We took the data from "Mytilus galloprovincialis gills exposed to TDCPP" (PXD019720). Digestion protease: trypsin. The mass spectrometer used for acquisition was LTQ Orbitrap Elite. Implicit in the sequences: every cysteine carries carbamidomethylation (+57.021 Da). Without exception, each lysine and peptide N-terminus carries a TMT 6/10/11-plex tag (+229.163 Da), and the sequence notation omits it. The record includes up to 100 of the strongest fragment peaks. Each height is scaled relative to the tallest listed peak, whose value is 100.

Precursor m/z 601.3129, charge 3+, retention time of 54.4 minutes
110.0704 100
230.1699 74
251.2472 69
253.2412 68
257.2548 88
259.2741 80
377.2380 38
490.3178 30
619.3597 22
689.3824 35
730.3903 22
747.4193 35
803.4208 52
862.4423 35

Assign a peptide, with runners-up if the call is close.
1. FPQSNHDQENK, 99%

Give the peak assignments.
110.0704 immonium H; 230.1699 intact tag; 803.4208 b5; 377.2380 b1; 862.4423 y5; 689.3824 b4; 747.4193 y4; 490.3178 y2; 619.3597 y3; 730.3903 y4-NH3

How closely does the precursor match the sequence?
Expected m/z 601.3126; deviation +0.5 ppm.

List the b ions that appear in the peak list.
b1, b4 and b5.